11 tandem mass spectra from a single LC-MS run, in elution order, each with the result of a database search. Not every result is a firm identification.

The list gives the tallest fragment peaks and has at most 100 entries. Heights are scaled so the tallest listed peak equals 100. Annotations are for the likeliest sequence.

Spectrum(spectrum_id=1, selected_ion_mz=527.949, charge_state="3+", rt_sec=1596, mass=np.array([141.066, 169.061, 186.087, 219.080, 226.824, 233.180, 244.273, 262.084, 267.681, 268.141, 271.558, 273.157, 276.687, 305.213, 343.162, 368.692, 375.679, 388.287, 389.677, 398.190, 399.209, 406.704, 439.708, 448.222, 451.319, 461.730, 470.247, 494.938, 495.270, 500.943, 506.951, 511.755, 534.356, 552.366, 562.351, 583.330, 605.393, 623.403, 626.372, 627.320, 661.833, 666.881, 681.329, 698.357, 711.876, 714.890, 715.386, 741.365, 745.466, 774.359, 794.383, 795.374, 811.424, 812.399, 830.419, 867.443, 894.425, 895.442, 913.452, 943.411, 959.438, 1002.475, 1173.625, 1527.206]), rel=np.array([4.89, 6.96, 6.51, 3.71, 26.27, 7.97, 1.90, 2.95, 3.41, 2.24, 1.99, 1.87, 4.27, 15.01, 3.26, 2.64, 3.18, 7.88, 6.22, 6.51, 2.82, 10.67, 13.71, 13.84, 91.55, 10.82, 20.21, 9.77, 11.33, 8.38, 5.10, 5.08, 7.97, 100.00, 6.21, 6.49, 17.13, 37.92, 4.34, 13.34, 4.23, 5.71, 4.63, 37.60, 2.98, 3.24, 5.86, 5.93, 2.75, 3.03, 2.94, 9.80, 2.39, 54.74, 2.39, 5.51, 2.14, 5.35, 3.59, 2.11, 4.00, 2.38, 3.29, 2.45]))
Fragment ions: 169.061 = b2-NH3, 186.087 = b2, 219.080 = internal M[Oxidation]A, 262.084 = internal NM[Oxidation], 267.681 = y2-H2O++, 276.687 = y2++, 305.213 = whole tag, 343.162 = internal LDN, 398.190 = b7-NH3++, 399.209 = internal NQR, 406.704 = b7++, 451.319 = y1, 470.247 = b4, 534.356 = y2-H2O, 552.366 = y2, 583.330 = b5, 605.393 = y3-H2O, 623.403 = y3, 681.329 = b6-NH3, 698.357 = b6, 794.383 = b7-H2O, 795.374 = b7-NH3, 812.399 = b7, 959.438 = b8
Proposed sequence: ANQRLDNM[Oxidation]ATK[TMTpro] (firm)
Modifications: oxidation on M8 and a TMTpro tag on K11
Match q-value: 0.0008

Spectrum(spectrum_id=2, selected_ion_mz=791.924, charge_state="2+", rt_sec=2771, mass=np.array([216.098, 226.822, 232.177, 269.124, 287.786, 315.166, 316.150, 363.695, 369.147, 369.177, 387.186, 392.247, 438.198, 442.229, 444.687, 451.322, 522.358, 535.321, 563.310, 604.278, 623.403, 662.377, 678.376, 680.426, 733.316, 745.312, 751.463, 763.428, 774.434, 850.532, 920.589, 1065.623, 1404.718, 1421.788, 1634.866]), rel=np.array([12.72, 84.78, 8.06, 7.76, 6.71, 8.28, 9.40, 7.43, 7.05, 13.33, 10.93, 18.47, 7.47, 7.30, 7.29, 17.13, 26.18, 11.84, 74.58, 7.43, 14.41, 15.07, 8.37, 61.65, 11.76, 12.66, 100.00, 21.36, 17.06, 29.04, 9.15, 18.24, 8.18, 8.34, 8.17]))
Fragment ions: 216.098 = internal SQ, 315.166 = internal SQV, 316.150 = b3, 369.177 = b4-H2O, 387.186 = b4, 451.322 = y1, 522.358 = y2, 623.403 = y3, 680.426 = y4, 733.316 = b7, 751.463 = y5, 850.532 = y6, 1065.623 = y8
Proposed sequence: VESAMSQVAGTAK[TMTpro] (firm)
Modifications: a TMTpro tag on K13
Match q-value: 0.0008
Protein match: Large ribosomal subunit protein uL11 (rplK, P62432)

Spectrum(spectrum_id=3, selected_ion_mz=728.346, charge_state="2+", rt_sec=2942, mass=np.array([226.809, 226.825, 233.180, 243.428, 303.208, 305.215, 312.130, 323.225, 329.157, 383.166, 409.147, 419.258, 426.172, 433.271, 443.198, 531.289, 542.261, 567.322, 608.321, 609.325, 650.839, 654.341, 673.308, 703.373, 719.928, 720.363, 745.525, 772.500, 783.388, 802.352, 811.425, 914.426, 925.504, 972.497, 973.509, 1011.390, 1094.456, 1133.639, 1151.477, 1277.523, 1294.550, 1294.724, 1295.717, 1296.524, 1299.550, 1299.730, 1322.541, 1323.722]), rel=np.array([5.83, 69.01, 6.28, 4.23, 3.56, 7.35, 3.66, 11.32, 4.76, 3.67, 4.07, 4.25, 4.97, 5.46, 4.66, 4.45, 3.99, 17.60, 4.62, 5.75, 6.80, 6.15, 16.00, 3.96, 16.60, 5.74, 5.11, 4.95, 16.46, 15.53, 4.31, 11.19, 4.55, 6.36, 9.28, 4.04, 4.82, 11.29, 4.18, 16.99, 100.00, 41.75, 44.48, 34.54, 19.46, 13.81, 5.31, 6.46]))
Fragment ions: 305.215 = whole tag, 312.130 = y3-NH3, 329.157 = y3, 426.172 = y4-NH3, 443.198 = y4, 542.261 = y5, 654.341 = b3, 673.308 = y6, 783.388 = b4, 802.352 = y7, 914.426 = b5, 1094.456 = y9
Proposed sequence: [TMTpro]-GYEEMVNN[Ammonia-loss]GR (speculative)

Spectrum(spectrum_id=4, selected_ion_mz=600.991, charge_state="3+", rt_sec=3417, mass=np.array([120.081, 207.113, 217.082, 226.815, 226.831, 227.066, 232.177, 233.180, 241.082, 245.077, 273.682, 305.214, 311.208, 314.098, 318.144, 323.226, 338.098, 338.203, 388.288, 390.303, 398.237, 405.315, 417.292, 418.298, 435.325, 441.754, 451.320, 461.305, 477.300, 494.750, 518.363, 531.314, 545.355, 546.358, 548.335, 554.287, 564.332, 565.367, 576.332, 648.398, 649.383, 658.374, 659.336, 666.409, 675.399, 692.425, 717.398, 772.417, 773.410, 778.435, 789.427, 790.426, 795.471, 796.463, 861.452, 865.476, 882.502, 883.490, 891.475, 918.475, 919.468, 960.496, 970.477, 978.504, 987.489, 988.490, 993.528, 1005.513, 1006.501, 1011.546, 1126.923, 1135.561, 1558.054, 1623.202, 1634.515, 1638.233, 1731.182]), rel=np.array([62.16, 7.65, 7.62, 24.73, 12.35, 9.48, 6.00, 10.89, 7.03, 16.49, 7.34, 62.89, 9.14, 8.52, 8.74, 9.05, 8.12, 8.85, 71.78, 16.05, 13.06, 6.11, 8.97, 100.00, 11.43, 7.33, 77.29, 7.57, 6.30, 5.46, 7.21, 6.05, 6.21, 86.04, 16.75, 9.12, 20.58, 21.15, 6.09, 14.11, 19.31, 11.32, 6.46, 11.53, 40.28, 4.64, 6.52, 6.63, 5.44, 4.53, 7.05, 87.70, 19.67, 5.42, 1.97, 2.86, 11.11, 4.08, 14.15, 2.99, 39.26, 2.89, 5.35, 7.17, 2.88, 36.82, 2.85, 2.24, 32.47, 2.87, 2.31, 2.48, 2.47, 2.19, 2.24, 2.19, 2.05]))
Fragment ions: 120.081 = imm F, 217.082 = internal ED-CO, 227.066 = internal ED-H2O, 245.077 = internal ED, 305.214 = whole tag, 314.098 = internal DES[Dehydrated], 318.144 = internal S[Dehydrated]FT, 390.303 = a1, 398.237 = y4-H2O++, 418.298 = b1, 441.754 = y5++, 451.320 = y1, 518.363 = a2, 546.358 = b2, 548.335 = y2-NH3, 565.367 = y2, 648.398 = y3-H2O, 649.383 = y3-NH3, 658.374 = b3-NH3, 666.409 = y3, 675.399 = b3, 772.417 = b4-H2O, 790.426 = b4, 795.471 = y4-H2O, 865.476 = y5-NH3, 882.502 = y5, 891.475 = a5, 919.468 = b5, 960.496 = a6, 970.477 = b6-H2O, 988.490 = b6, 993.528 = y6-H2O, 1011.546 = y6, 1135.561 = b7
Proposed sequence: [TMTpro]-LQEDES[Dehydrated]FTNK[TMTpro] (fair) / [TMTpro]-LQEDESFT[Dehydrated]NK[TMTpro] (speculative)

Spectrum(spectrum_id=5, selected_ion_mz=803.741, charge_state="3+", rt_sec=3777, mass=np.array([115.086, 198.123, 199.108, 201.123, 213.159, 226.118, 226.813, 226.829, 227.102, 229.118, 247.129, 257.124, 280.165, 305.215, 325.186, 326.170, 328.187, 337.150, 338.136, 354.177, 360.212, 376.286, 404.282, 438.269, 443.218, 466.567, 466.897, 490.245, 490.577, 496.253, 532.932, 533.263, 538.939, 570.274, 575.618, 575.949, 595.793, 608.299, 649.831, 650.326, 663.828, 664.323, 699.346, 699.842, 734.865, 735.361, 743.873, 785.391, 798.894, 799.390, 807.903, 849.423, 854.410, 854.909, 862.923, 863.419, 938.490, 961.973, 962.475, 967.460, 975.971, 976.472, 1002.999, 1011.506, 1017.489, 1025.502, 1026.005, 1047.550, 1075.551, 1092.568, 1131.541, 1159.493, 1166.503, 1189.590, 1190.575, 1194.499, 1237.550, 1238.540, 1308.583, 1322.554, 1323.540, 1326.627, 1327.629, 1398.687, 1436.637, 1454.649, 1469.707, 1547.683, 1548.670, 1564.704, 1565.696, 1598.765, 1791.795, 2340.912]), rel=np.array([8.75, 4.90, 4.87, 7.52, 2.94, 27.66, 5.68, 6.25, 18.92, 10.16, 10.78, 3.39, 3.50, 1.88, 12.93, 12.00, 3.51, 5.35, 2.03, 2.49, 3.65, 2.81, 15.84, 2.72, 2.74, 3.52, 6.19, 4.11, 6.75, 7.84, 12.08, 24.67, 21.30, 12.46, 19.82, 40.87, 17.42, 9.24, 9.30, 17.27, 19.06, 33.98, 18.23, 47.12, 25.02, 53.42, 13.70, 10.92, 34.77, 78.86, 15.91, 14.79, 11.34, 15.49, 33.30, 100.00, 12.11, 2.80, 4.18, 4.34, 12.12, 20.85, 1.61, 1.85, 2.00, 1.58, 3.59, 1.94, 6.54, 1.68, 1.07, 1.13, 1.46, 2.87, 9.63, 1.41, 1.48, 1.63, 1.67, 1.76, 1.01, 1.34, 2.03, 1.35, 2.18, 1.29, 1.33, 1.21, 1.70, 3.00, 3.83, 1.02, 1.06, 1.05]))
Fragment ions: 198.123 = internal QP-CO, 213.159 = internal VL, 226.118 = internal QP, 229.118 = y2-H2O, 247.129 = y2, 257.124 = internal QQ, 305.215 = whole tag, 325.186 = internal PQV, 328.187 = internal VLD, 354.177 = internal QQP, 360.212 = y3, 376.286 = a1, 404.282 = b1, 438.269 = internal PQVL, 595.793 = b8++, 664.323 = b9++, 699.842 = b10++, 735.361 = b11++, 799.390 = b12++, 854.410 = b13-H2O++, 854.909 = b13-NH3++, 863.419 = b13++, 938.490 = b6, 967.460 = b15-NH3++, 975.971 = b15++, 976.472 = b15++ isotope, 1025.502 = b16++, 1026.005 = b16++ isotope, 1047.550 = a7, 1075.551 = b7, 1190.575 = b8, 1327.629 = b9, 1398.687 = b10, 1469.707 = b11
Proposed sequence: [TMTpro]-VYAGNEHN[Deamidated]HAAQQPQVLDI (firm)
Modifications: a TMTpro tag on the N-terminus and deamidation on N8
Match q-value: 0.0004

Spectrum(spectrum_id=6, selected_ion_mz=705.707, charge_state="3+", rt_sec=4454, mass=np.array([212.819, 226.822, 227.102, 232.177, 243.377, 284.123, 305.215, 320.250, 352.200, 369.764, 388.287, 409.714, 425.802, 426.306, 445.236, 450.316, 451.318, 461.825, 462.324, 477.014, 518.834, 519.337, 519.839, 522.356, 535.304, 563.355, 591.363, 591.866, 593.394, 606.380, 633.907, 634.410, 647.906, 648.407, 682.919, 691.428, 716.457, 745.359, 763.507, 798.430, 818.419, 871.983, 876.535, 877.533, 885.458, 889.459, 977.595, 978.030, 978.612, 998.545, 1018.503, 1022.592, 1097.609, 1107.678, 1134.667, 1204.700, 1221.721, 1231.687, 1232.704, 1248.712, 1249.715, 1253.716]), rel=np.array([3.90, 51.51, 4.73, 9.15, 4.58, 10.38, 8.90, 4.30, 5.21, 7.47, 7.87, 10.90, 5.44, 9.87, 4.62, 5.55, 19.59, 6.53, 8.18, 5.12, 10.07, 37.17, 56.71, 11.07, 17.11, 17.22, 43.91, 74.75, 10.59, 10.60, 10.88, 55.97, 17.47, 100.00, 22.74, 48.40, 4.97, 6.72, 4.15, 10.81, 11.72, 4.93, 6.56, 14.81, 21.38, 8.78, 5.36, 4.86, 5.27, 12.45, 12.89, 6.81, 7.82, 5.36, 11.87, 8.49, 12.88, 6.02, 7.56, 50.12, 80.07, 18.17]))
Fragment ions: 305.215 = whole tag, 535.304 = b2, 798.430 = y6, 818.419 = b5, 885.458 = y7, 889.459 = b6, 998.545 = y8, 1018.503 = b7, 1097.609 = y9
Proposed sequence: [TMTpro]-ETPADAEVISHQ[Deamidated]LMLR (good)
Modifications: a TMTpro tag on the N-terminus and deamidation on Q12
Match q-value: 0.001

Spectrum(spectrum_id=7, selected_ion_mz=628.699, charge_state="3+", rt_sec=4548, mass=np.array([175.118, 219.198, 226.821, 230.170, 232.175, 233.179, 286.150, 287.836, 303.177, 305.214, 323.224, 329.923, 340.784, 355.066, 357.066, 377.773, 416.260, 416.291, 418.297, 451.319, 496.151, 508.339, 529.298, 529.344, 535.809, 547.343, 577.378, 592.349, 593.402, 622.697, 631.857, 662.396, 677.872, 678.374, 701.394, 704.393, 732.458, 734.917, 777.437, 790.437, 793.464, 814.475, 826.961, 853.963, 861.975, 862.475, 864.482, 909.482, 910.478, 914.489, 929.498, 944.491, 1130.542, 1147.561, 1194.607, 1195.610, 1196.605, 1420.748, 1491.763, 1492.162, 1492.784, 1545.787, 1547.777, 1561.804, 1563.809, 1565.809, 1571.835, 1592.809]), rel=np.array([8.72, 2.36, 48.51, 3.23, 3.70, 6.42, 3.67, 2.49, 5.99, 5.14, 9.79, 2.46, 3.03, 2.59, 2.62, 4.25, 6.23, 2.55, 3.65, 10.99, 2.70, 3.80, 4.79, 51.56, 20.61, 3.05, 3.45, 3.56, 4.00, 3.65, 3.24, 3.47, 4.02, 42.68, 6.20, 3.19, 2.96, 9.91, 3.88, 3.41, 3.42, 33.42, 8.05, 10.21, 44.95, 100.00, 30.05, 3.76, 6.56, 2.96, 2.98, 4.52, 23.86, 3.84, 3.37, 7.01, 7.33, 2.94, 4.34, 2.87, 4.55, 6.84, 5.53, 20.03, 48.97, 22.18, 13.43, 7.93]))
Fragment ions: 175.118 = y1, 286.150 = y3-NH3, 303.177 = y3, 305.214 = whole tag, 416.260 = y4, 529.344 = y5, 535.809 = b3++, 592.349 = b4++, 622.697 = p-H2O+++, 678.374 = b6++, 701.394 = y7, 734.917 = b7++, 814.475 = y8, 929.498 = y9, 1130.542 = y10-NH3, 1147.561 = y10
Proposed sequence: [TMTpro]-K[TMTpro]W[Dioxidation]DLGDIIGAR (good)
Modifications: a TMTpro tag on the N-terminus, a TMTpro tag on K1 and dioxidation on W2
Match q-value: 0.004

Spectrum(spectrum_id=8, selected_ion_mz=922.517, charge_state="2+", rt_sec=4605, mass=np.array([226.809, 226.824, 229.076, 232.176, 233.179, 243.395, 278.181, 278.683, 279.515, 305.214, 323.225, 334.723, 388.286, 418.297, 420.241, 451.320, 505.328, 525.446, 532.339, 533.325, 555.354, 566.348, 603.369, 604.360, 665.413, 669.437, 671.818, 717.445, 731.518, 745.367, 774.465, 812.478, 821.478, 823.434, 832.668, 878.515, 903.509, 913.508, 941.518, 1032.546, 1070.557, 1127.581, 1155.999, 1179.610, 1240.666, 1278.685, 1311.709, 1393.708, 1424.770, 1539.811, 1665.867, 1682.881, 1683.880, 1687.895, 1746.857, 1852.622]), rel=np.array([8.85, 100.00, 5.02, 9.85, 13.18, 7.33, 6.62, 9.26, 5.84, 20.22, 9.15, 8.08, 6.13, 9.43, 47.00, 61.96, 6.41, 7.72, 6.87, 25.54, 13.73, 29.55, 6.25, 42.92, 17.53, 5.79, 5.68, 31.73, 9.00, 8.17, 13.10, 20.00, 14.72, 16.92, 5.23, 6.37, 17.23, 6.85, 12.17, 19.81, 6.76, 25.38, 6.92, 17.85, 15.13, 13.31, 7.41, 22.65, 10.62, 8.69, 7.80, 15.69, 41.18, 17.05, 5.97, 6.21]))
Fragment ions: 305.214 = whole tag, 420.241 = b1, 451.320 = y1, 505.328 = a2, 533.325 = b2, 566.348 = y2, 604.360 = b3, 665.413 = y3, 717.445 = b4, 774.465 = b5, 812.478 = y4, 903.509 = b6, 913.508 = p-H2O++, 941.518 = y5, 1032.546 = b7, 1070.557 = y6, 1127.581 = y7, 1179.610 = b8, 1240.666 = y8, 1278.685 = b9, 1311.709 = y9, 1393.708 = b10, 1424.770 = y10
Proposed sequence: [TMTpro]-DIALGEEFVN[Deamidated]K[TMTpro] (firm)
Modifications: a TMTpro tag on the N-terminus, deamidation on N10 and a TMTpro tag on K11
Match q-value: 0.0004

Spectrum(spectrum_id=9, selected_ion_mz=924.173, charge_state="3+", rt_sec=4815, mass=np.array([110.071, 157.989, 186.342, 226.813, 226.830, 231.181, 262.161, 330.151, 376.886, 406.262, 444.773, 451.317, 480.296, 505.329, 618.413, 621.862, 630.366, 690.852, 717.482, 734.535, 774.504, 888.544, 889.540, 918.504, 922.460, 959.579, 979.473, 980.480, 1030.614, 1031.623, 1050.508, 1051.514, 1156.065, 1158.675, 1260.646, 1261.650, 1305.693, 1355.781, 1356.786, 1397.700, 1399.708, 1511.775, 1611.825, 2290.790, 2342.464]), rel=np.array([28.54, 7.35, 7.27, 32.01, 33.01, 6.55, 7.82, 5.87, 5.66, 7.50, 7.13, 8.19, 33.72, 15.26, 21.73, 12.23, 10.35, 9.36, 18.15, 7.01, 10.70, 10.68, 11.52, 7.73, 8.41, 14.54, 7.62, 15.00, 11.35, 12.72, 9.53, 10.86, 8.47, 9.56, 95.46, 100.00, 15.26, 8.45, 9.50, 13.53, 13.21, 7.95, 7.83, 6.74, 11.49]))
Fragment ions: 110.071 = imm H, 406.262 = b1, 505.329 = b2, 618.413 = b3, 690.852 = y13-NH3++, 717.482 = b4, 774.504 = b5, 888.544 = b6, 889.540 = b6 isotope, 922.460 = y8, 959.579 = b7, 979.473 = y9, 980.480 = y9 isotope, 1030.614 = b8, 1031.623 = b8 isotope, 1050.508 = y10, 1051.514 = y10 isotope, 1158.675 = b9, 1260.646 = y12, 1261.650 = y12 isotope, 1355.781 = b11-NH3, 1356.786 = b11-NH3 isotope, 1397.700 = y13, 1611.825 = y15
Proposed sequence: [TMTpro]-TVLVGNAAQTLHPIAGQGFNLGMR via the M+1 peak (fair)

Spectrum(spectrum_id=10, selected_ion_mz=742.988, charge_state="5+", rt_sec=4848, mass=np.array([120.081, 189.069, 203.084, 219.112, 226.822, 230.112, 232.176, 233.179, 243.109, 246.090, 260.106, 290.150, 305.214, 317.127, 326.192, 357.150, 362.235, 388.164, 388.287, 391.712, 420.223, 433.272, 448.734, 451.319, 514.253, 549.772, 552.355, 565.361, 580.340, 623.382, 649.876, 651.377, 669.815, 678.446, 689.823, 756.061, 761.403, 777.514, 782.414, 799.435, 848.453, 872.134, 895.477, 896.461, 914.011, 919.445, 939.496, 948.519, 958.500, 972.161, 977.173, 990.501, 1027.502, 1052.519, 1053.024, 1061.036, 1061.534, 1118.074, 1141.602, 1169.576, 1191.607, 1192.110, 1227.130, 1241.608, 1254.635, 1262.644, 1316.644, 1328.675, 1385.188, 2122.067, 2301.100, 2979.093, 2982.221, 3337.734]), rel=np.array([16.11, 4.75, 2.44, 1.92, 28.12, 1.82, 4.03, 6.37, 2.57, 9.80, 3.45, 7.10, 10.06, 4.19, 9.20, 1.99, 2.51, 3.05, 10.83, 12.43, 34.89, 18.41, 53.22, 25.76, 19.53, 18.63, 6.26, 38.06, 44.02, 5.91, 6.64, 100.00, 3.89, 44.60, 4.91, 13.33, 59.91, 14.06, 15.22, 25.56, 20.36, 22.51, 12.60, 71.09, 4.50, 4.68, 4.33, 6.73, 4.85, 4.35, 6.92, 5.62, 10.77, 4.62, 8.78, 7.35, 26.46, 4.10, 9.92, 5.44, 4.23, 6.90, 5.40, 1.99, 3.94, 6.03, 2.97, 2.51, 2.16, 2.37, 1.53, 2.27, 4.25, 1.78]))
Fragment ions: 120.081 = imm F, 189.069 = internal MG, 203.084 = internal AM, 219.112 = internal AF, 243.109 = internal NQ, 246.090 = internal MGG, 260.106 = internal AMG, 290.150 = internal AFA, 305.214 = whole tag, 317.127 = internal AMGG, 357.150 = internal NNQ, 362.235 = b1, 433.272 = b2, 451.319 = y1, 565.361 = y2, 580.340 = b3, 623.382 = a4, 651.377 = b4, 678.446 = y3, 761.403 = y14+++, 777.514 = y4, 782.414 = b5, 895.477 = y18+++, 896.461 = b7, 977.173 = y21+++, 1027.502 = b8, 1141.602 = y14++, 1169.576 = b10, 1316.644 = b11
Proposed sequence: [TMTpro]-GAFAMGGMAAFIPSK[TMTpro]DEEHNNQVLNK[TMTpro] with a sodium ion in place of a proton (+21.982 Da); the site is not settled (good)

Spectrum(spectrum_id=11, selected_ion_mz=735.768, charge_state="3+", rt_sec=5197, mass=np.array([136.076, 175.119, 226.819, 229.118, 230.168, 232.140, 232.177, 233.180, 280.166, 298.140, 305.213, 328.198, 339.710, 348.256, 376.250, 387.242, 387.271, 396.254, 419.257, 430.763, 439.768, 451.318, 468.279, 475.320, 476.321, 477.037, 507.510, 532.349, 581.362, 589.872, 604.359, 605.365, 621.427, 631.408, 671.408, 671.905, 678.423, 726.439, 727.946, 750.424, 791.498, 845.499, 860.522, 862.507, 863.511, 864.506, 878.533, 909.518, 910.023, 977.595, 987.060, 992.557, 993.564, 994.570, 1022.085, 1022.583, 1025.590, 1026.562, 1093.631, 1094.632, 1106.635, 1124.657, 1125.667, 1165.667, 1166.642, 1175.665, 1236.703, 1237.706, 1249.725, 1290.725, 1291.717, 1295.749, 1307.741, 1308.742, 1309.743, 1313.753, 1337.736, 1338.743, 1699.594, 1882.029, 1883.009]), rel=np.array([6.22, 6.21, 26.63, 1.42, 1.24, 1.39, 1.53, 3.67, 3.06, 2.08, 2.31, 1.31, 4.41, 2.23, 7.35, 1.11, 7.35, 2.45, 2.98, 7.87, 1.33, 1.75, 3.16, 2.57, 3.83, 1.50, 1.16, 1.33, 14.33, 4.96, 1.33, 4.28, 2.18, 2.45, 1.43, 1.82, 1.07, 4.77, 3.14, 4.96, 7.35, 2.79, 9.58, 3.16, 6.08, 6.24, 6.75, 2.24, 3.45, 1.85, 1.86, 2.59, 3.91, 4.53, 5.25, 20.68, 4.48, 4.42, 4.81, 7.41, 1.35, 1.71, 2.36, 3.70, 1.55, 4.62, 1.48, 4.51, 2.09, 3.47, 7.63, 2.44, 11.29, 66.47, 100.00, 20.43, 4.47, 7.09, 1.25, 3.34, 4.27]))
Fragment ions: 136.076 = imm Y, 175.119 = y1, 305.213 = whole tag, 387.271 = y3, 419.257 = b1, 532.349 = b2, 581.362 = b5-NH3++, 589.872 = b5++, 631.408 = b3, 671.408 = b6++, 671.905 = b6++ isotope, 727.946 = b7++, 750.424 = y6, 845.499 = y7-H2O, 909.518 = b10++, 910.023 = b10++ isotope, 1026.562 = y8
Proposed sequence: [TMTpro]-NLVK[TMTpro]DYIFTDLVR via the M+1 peak (fair)

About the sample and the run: The proteins had been digested by trypsin. These spectra were measured on Orbitrap Fusion Lumos.